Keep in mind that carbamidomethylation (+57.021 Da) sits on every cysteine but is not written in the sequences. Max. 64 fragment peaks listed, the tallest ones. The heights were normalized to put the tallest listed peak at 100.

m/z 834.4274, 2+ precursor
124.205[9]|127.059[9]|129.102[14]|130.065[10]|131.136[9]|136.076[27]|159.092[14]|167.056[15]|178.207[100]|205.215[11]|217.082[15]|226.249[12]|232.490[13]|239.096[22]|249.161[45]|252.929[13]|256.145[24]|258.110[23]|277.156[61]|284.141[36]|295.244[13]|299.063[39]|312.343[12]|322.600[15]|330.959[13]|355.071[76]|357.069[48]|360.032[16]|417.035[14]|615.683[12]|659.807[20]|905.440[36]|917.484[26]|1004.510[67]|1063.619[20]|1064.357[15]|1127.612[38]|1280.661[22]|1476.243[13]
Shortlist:
- EQPWPLPVQM[Oxidation]ELGK | 0.60
- anything else | 0.40
Neutral mass: 1666.840 Da
Assigned peaks:
124.205[9] = n/a|127.059[9] = n/a|129.102[14] = y1-H2O|130.065[10] = n/a|131.136[9] = n/a|136.076[27] = n/a|159.092[14] = immonium W|167.056[15] = n/a|178.207[100] = n/a|205.215[11] = n/a|217.082[15] = n/a|226.249[12] = n/a|232.490[13] = n/a|239.096[22] = n/a|249.161[45] = n/a|252.929[13] = n/a|256.145[24] = n/a|258.110[23] = b2|277.156[61] = n/a|284.141[36] = n/a|295.244[13] = n/a|299.063[39] = n/a|312.343[12] = n/a|322.600[15] = n/a|330.959[13] = n/a|355.071[76] = n/a|357.069[48] = n/a|360.032[16] = n/a|417.035[14] = n/a|615.683[12] = n/a|659.807[20] = n/a|905.440[36] = n/a|917.484[26] = y8|1004.510[67] = n/a|1063.619[20] = y10-CH4SO|1064.357[15] = n/a|1127.612[38] = y10|1280.661[22] = n/a|1476.243[13] = n/a

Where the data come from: Sample from Homo sapiens. Conditions of this sample: material: cells; genotype: overexpression of Flag-tagged SETD5 and OGT; treatment: Thiamet-G (OGA inhibitor); extract: anti-FLAG immunoprecipitation, SETD5 gel band in-gel tryptic digest. The protease here was trypsin. For these measurements the instrument was Orbitrap Fusion Lumos and fragmentation was done by HCD.